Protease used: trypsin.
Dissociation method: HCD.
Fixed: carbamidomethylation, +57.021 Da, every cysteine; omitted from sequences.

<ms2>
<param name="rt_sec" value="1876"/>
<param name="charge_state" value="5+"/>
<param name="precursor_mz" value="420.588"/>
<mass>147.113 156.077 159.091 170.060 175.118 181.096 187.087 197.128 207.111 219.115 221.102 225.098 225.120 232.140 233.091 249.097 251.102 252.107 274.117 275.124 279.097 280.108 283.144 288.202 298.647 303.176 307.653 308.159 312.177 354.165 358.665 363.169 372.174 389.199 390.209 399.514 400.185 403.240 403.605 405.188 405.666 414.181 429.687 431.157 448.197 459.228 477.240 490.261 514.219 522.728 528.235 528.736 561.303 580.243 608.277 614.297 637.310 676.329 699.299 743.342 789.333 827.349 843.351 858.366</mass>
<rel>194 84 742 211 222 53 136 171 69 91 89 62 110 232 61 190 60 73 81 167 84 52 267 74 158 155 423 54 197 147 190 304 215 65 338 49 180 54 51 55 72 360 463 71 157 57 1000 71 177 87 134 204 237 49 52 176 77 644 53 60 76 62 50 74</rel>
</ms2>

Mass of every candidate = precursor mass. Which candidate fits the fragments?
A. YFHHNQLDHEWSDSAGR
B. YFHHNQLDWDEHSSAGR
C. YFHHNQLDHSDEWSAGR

Final answer: B, YFHHNQLDWDEHSSAGR.

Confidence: firm, 99%
What each peak is: 159.091 imm W | 175.118 y(1) | 225.098 int(HS) | 232.140 y(2) | 252.107 int(HN) | 275.124 int(HH) | 283.144 a(2) | 298.647 y(6)-H2O²⁺ | 303.176 y(3) | 307.653 y(6)²⁺ | 363.169 y(7)-H2O²⁺ | 372.174 y(7)²⁺ | 390.209 y(4) | 405.666 b(6)-NH3²⁺ | 414.181 b(6)²⁺ | 429.687 y(8)²⁺ | 431.157 int(WDE) | 448.197 b(3) | 459.228 y(5)-H2O | 477.240 y(5) | 514.219 y(9)-NH3²⁺ | 522.728 y(9)²⁺ | 528.235 b(8)²⁺ | 580.243 y(10)²⁺ | 614.297 y(6) | 699.299 b(5) | 743.342 y(7) | 827.349 b(6) | 858.366 y(8)